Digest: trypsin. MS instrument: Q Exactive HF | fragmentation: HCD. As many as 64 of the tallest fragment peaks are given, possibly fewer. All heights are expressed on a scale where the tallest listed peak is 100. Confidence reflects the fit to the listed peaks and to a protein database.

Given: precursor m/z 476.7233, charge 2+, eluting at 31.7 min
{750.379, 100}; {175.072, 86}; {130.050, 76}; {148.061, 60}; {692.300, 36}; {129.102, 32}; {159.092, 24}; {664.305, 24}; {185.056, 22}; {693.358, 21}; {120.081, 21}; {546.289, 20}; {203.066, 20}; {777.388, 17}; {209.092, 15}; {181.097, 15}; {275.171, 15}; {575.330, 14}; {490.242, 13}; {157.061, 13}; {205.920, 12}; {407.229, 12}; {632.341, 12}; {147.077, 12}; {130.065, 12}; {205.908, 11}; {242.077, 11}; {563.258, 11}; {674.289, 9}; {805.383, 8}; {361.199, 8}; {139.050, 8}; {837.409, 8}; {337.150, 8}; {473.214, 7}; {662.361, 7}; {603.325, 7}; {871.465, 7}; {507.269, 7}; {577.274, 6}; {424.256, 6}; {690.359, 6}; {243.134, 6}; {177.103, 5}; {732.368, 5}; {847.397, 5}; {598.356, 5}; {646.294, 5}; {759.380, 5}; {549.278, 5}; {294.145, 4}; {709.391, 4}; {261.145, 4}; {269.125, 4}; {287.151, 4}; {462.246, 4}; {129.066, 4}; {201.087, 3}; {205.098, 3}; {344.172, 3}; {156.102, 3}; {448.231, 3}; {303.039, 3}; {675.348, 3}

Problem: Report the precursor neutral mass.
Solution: M = (m/z − 1.00728) × 2 = 951.432 Da.

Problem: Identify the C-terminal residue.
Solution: The residue is glutamate (E).

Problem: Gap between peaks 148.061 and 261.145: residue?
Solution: Gap 113.084: leucine or isoleucine (L/I), residue mass 113.084.

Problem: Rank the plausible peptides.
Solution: DYQRELE
Match probability: 98%

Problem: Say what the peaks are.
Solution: {"130.050": "y1-18", "148.061": "y1", "692.300": "b5", "664.305": "a5", "546.289": "y4", "777.388": "a6", "563.258": "b4", "674.289": "b5-18", "805.383": "b6", "837.409": "y6", "577.274": "int YQRE", "243.134": "y2-18", "261.145": "y2", "448.231": "int YQR"}

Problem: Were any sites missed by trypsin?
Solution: After R4; 1 in total.

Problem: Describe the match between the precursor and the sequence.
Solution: m/z calculated: 476.7222. Resulting error: +2.4 ppm.

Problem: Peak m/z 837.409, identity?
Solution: m/z: 837.409 | Ion: y6 | Description: the last 6 residues (YQRELE), charge 1+

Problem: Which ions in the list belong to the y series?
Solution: y1, y2, y4 and y6.